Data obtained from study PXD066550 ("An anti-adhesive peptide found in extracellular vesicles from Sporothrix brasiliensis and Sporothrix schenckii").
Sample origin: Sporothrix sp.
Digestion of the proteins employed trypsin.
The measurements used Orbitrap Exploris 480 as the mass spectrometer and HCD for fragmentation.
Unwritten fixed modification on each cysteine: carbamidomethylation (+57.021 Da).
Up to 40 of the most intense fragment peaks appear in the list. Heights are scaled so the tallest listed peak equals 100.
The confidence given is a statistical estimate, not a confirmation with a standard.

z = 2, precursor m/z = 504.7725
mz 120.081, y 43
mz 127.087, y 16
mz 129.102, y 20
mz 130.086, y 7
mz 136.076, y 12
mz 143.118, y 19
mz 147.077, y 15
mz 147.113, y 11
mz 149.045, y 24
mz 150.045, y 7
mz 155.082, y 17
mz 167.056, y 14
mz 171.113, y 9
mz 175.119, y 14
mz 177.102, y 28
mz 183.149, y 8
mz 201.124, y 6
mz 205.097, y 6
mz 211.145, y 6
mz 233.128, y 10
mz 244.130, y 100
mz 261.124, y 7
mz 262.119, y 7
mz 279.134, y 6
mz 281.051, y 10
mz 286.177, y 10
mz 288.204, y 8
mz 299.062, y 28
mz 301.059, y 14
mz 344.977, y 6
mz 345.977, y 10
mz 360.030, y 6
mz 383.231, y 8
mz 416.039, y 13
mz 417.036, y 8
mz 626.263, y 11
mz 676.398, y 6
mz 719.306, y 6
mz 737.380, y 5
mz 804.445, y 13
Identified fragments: 120.081 = imm. F | 129.102 = y1-H2O | 130.086 = y1-NH3 | 147.113 = y1 | 177.102 = a2 | 205.097 = b2 | 262.119 = b3 | 286.177 = y5-H2O++ | 804.445 = y8
Interpretation: GFGASLVETK (0.90)
Modified residues: none
Molecular formula: C45H73N11O15
Precursor error: +1.7 ppm
Explained intensity: 25%
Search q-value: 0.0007
From protein: Cu(2+)-transporting P-type ATPase (CCC2, A0ABP0AKI7)
Neutral mass: 1007.530 Da
Residues whose order the peaks leave open: G1-F2, A4-T9